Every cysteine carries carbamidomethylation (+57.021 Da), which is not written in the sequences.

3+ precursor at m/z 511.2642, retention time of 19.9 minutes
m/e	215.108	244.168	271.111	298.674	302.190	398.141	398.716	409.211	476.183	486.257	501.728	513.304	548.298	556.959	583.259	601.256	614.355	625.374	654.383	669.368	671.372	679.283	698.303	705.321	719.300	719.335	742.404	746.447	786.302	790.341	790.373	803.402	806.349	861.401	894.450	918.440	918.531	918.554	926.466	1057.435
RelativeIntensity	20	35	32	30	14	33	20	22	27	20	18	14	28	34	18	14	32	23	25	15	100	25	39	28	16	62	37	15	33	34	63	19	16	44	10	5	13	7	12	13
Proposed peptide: KAAEITGAAESAMGPK
P(correct): 0.90
Formula: C64H110N18O23S | Theoretical neutral mass: 1530.7712 Da | Error: -0.3 ppm | Matched intensity: 43% | Cleavages seen: 6 of 15 | Observed mass: 1530.771 Da
Fragment annotation: 244.168: y2 | 298.674: b6-H2O(2+) | 398.716: b9-NH3(2+) | 501.728: y11-NH3(2+) | 513.304: b5 | 614.355: b6 | 671.372: b7 | 719.335: y7 | 742.404: b8 | 790.373: y8 | 861.401: y9 | 918.440: y10

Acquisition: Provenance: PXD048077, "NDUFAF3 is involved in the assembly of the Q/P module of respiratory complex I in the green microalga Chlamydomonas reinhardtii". The analysed material came from Chlamydomonas reinhardtii. Conditions of this sample: material: purified mitochondria; extract: immunoprecipitation eluate. Digestion enzyme: trypsin. Instrument = Q Exactive.